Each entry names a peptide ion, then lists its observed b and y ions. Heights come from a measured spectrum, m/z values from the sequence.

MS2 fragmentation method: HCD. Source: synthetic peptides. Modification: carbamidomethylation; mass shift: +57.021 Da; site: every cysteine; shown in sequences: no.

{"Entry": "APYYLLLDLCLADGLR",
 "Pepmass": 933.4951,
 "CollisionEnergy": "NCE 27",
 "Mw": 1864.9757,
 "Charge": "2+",
 "peaks": {"169.097": [280, "b(2)"], "175.119": [230, "y(1)"], "332.160": [360, "b(3)"], "345.224": [609, "y(3)"], "460.251": [100, "y(4)"], "495.224": [340, "b(4)"], "531.289": [160, "y(5)"], "608.308": [410, "b(5)"], "644.373": [120, "y(6)"], "721.392": [310, "b(6)"], "804.403": [320, "y(7)"], "834.476": [100, "b(7)"], "897.977": [40, "y(15)^2+"], "917.487": [460, "y(8)"], "949.503": [80, "b(8)"], "1032.514": [939, "y(9)"], "1062.587": [20, "b(9)"], "1145.598": [999, "y(10)"], "1222.618": [20, "b(10)"], "1258.682": [799, "y(11)"], "1371.766": [480, "y(12)"], "1406.739": [270, "b(12)"], "1534.830": [200, "y(13)"], "1697.893": [110, "y(14)"]}}

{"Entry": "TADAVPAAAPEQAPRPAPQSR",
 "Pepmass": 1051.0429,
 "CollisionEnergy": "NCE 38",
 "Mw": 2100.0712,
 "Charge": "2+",
 "peaks": {"173.092": [220, "b(2)"], "175.119": [160, "y(1)"], "288.119": [999, "b(3)"], "359.156": [659, "b(4)"], "458.225": [70, "b(5)"], "487.262": [100, "y(4)"], "554.305": [220, "y(10)^2+"], "655.352": [250, "y(6)"], "667.352": [180, "y(12)^2+"], "738.389": [50, "y(14)^2+"], "822.434": [519, "y(16)^2+"], "871.968": [50, "y(17)^2+"], "907.487": [559, "y(18)^2+"], "1333.697": [70, "y(12)"], "1643.861": [140, "y(16)"]}}

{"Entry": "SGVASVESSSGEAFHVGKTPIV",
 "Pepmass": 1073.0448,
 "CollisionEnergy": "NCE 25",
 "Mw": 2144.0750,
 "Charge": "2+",
 "peaks": {"231.170": [40, "y(2)"], "244.129": [130, "b(3)"], "315.166": [150, "b(4)"], "328.223": [699, "y(3)"], "402.198": [110, "b(5)"], "429.271": [240, "y(4)"], "501.267": [160, "b(6)"], "614.387": [460, "y(6)"], "630.309": [170, "b(7)"], "713.456": [220, "y(7)"], "717.341": [90, "b(8)"], "822.915": [70, "y(16)^2+"], "850.515": [240, "y(8)"], "858.913": [160, "b(18)^2+"], "872.449": [50, "y(17)^2+"], "909.437": [709, "b(19)^2+"], "915.965": [150, "y(18)^2+"], "951.484": [210, "y(19)^2+"], "957.963": [90, "b(20)^2+"], "997.583": [110, "y(9)"], "1001.018": [150, "y(20)^2+"], "1014.505": [999, "b(21)^2+"], "1068.620": [200, "y(10)"], "1077.469": [120, "b(12)"], "1148.507": [90, "b(13)"], "1254.684": [150, "y(12)"], "1295.575": [110, "b(14)"], "1341.716": [170, "y(13)"], "1428.748": [130, "y(14)"], "1432.634": [160, "b(15)"], "1515.780": [180, "y(15)"], "1531.702": [250, "b(16)"], "1644.823": [210, "y(16)"], "1716.819": [70, "b(18)"]}}

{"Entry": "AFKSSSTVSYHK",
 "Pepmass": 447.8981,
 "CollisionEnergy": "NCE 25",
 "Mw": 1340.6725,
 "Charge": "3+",
 "peaks": {"147.113": [50, "y(1)"], "219.113": [80, "b(2)"], "267.637": [120, "y(4)^2+"], "284.172": [130, "y(2)"], "317.171": [130, "y(5)^2+"], "347.208": [10, "b(3)"], "355.179": [20, "b(7)^2+"], "367.695": [60, "y(6)^2+"], "411.211": [30, "y(7)^2+"], "434.240": [20, "b(4)"], "447.235": [140, "y(3)"], "448.230": [899, "b(9)^2+"], "454.727": [20, "y(8)^2+"], "498.243": [140, "y(9)^2+"], "521.272": [40, "b(5)"], "534.267": [999, "y(4)"], "562.291": [519, "y(10)^2+"], "598.291": [30, "b(11)^2+"], "608.304": [110, "b(6)"], "633.336": [330, "y(5)"], "635.825": [150, "y(11)^2+"], "709.352": [300, "b(7)"], "734.383": [70, "y(6)"], "808.420": [20, "b(8)"], "821.415": [20, "y(7)"], "908.447": [20, "y(8)"], "995.479": [50, "y(9)"]}}